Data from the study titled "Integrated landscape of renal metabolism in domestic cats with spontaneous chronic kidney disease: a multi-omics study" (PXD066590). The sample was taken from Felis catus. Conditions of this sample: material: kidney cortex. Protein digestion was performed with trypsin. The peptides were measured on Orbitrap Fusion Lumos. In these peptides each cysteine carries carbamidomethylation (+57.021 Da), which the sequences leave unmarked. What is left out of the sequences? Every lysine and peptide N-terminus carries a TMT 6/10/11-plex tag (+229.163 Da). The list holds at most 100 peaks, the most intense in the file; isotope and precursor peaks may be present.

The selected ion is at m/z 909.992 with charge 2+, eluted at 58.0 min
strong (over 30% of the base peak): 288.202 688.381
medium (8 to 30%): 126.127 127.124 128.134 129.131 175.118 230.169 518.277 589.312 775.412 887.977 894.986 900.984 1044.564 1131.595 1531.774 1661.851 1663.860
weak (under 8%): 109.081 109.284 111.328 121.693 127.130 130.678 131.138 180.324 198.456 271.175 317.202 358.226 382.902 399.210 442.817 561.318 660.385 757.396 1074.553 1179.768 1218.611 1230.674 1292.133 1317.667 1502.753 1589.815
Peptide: SGSGAVSPTTGSVVDIR 0.98
Mods: only the fixed ones | Theoretical neutral mass: 1817.9686 Da | Intensity explained: 78% | Bonds covered: 9 of 16 | Species: Felis catus | Specificity: one end was not made by the enzyme
Peak annotations: reporter ion (126.13), reporter ion (127.12), reporter ion (127.13), reporter ion (128.13), reporter ion (129.13), reporter ion (131.14), y1 (175.12), intact tag (230.17), y2-NH3 (271.18), y2 (288.20), b1 (317.20), b4 (518.28), a5 (561.32), b5 (589.31), a6 (660.39), b6 (688.38), b7-H2O (757.40), b7 (775.41), p-H2O++ (900.98), y10 (1044.56), b10 (1074.55), b12 (1218.61), y12 (1230.67), b15 (1531.77)